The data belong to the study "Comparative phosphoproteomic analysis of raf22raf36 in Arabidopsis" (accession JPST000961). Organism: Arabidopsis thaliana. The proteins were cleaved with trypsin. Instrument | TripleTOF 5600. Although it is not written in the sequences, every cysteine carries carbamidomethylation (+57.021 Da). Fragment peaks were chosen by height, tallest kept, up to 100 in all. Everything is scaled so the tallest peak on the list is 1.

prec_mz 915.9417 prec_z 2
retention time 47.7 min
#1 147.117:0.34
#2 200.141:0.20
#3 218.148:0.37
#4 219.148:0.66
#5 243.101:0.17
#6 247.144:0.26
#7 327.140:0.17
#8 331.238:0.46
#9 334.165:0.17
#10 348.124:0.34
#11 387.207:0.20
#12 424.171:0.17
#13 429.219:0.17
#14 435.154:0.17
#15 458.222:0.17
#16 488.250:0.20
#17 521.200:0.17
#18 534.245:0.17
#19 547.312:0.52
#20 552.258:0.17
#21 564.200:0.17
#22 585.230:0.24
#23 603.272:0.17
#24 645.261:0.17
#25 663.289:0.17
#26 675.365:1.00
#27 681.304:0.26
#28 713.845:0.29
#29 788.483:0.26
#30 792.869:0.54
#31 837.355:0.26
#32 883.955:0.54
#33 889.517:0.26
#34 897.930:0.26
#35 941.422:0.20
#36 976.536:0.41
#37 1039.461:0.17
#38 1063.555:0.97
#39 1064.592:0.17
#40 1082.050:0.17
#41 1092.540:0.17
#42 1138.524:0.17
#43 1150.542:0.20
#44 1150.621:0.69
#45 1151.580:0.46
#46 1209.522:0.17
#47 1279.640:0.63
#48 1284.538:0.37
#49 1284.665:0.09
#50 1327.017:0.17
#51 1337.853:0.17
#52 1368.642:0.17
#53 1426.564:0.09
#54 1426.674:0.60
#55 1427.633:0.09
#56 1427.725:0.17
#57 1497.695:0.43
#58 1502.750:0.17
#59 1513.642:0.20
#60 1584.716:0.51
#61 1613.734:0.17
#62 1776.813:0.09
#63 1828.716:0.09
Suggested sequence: FVSAM[Oxidation]ESSSTIQSEIAK - confident
Mods: oxidation on M5
Mass error: -1.6 ppm
Cleavages seen: 11 of 16
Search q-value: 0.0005
From protein: Serine hydroxymethyltransferase 1, mitochondrial (SHM1, Q9SZJ5)
Organism: Arabidopsis thaliana
Precursor neutral mass: 1829.869 Da
Specificity: one end was not made by the enzyme
Residues whose order the peaks leave open: F1-V2, S9-I11, S13-E14, A16-K17
Explained peaks:
mz,ion
218.148,y2 +AK
331.238,y3 +I
547.312,y5 +SE
675.365,y6 +Q
976.536,y9 +STI
1063.555,y10 +S
1279.640,y12 +ES
1426.674,y13 +M[Oxidation]
713.845,y13^2+
1497.695,y14 +A
1584.716,y15 +S
792.869,y15^2+
247.144,b2 +FV
552.258,b5 +SAM[Oxidation]
681.304,b6 +E
1613.734,b15
200.141,y2-H2O
387.207,b4-H2O
488.250,b5-CH4SO
534.245,b5-H2O
663.289,b6-H2O
837.355,b8-H2O
1138.524,b11-H2O
219.148,a2
348.124,AM[Oxidation]E internal
435.154,SAM[Oxidation]E internal
458.222,IQSE internal